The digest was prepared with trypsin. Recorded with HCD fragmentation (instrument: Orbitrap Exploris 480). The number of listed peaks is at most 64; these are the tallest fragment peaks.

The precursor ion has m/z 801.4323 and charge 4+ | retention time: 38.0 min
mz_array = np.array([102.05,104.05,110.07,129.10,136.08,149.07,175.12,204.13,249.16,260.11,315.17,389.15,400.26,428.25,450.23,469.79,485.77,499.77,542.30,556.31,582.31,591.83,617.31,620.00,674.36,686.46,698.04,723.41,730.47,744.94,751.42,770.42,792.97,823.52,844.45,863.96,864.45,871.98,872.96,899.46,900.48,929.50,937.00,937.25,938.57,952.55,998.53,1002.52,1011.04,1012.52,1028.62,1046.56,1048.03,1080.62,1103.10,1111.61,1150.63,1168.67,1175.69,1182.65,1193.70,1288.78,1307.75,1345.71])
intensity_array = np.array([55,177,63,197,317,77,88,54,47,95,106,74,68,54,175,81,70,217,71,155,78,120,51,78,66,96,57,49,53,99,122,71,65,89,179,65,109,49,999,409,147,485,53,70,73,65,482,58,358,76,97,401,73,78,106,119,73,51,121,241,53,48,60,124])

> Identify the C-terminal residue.
Arginine, written R.

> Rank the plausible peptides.
* VRLTNGEEVIAYIGGEGHNLQEHSIVLVR (almost certain)

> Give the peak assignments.
y1 +R (175.12); y6 (686.46); y7 +H (823.52); y8 +E (952.55); y9 +Q (1080.62); y10 +L (1193.70); y11 +N (1307.75); y13++ +GH (751.42); y15++ +GE (844.45); y16++ +G (872.96); y16+++ (582.31); y17++ +I (929.50); y17+++ (620.00); y18++ +Y (1011.04); y18+++ (674.36); y19++ +A (1046.56); y19+++ (698.04); y20++ +I (1103.10); b7 (770.42); b8 +E (899.46); b8++ (450.23); b9 +V (998.53); b9++ (499.77); b10 +I (1111.61); b10++ (556.31); b11 +A (1182.65); b11++ (591.83); b12 +Y (1345.71); y10-H2O (1175.69); y16-H2O++ (863.96); y16-NH3++ (864.45); y18-NH3++ (1002.52); imm E (102.05); imm H (110.07); imm Y (136.08)
Probably co-isolated: NSLLFQGISLINRK [z=2] - b3 (315.17); b4 (428.25); y9 (1028.62); y11 (1288.78)